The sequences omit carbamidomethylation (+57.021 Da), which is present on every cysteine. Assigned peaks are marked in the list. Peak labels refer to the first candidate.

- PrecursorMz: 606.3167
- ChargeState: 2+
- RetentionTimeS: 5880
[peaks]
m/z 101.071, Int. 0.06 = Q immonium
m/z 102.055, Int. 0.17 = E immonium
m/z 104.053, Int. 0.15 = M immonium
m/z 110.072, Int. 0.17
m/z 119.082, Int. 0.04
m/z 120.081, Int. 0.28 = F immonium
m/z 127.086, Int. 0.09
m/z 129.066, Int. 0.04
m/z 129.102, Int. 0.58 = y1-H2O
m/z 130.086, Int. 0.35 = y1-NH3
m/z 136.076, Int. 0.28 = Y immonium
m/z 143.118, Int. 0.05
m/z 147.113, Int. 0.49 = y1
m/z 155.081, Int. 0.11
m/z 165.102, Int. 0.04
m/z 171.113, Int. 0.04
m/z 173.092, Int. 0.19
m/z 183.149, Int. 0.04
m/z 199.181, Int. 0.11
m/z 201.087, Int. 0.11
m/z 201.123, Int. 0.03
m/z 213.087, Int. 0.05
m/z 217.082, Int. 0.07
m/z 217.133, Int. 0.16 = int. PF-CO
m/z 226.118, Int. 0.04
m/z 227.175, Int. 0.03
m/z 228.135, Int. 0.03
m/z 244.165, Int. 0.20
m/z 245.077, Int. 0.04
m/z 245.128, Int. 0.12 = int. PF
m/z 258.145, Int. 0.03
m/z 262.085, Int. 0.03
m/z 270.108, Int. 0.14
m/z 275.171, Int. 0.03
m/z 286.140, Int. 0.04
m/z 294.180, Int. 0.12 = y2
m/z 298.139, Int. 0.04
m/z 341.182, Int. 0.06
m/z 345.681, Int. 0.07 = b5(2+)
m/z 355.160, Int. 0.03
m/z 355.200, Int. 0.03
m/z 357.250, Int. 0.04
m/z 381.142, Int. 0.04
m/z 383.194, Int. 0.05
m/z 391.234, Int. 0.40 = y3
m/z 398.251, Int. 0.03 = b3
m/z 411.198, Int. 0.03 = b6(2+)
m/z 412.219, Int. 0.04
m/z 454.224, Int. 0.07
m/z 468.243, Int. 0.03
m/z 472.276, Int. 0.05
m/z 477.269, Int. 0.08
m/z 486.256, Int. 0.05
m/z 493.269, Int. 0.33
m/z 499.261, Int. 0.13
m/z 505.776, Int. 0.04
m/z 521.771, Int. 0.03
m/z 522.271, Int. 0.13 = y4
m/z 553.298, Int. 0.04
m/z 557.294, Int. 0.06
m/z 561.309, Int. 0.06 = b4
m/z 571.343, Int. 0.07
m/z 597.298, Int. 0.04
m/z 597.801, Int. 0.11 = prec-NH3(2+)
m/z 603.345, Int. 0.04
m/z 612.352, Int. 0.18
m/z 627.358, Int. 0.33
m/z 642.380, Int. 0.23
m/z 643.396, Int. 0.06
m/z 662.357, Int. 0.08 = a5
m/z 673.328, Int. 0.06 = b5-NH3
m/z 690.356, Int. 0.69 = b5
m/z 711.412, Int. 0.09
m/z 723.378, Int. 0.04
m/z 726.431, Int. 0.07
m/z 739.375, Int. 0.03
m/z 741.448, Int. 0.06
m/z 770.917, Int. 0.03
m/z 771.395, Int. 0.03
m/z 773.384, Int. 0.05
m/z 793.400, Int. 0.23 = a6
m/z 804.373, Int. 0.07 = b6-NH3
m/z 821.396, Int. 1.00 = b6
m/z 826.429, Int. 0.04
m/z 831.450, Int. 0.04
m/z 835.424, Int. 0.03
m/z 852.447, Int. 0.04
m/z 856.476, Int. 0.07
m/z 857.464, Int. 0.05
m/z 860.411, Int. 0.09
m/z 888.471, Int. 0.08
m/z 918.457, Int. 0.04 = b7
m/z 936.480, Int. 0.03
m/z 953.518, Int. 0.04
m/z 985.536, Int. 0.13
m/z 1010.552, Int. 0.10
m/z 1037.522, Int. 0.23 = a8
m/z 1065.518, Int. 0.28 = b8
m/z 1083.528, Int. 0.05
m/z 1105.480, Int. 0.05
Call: RLQYEMPFK
How sure: confident, 99%
Competing matches: none found
Formula: C56H86N14O14S
Intensity explained: 55%
Cleavages seen: 6 of 8
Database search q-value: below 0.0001
Protein: Interleukin-1 receptor accessory protein-like 1 (IL1RAPL1, Q9NZN1)
Residues: 554-562
Organism: Homo sapiens

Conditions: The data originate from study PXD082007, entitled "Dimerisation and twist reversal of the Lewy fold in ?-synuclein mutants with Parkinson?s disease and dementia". Sample from Homo sapiens. Conditions of this sample: material: brain; extract: sarkosyl-insoluble fraction; clinical group: Parkinson's disease; method: label-free LC-MS/MS, Q Exactive Plus. Proteins were cut into peptides with trypsin. Method used for fragmentation: HCD.